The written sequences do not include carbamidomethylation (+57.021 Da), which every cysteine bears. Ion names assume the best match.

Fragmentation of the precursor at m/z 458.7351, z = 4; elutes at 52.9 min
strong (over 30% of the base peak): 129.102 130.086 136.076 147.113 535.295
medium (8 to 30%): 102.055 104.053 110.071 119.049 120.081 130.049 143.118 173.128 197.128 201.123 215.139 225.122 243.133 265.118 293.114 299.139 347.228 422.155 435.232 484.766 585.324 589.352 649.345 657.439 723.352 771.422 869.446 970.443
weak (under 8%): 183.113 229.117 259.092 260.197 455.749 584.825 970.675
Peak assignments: 147.113 y1; 260.197 y2; 347.228 y3; 435.232 y8++; 484.766 y9++; 535.295 y10++; 584.825 y11++; 649.345 y12++; 293.114 b2; 422.155 b3; 129.102 y1-H2O; 130.086 y1-NH3; 265.118 a2; 173.128 VT-CO internal; 183.113 VT-H2O internal; 201.123 VT internal; 215.139 EL-CO internal; 225.122 EL-H2O internal; 229.117 Q(+0.98)V internal; 243.133 EL internal; 259.092 EE internal; 102.055 E immonium; 110.071 H immonium; 136.076 Y immonium; 585.324 y11++ iso1
Rank 1: YEELQ(+0.98)VTVGRHGDSLK
Conf.: very strong
Modifications: deamidation on Q5; Calculated monoisotopic mass: 1830.9112 Da; From protein: Keratin, type II cytoskeletal 2 epidermal (KRT2, P35908); Neutral mass: 1830.911 Da

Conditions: Sample species: Homo sapiens. Experimental condition: method: Q Exactive, LC-MS/MS. The digestion used trypsin. The technique used to fragment the peptides was HCD.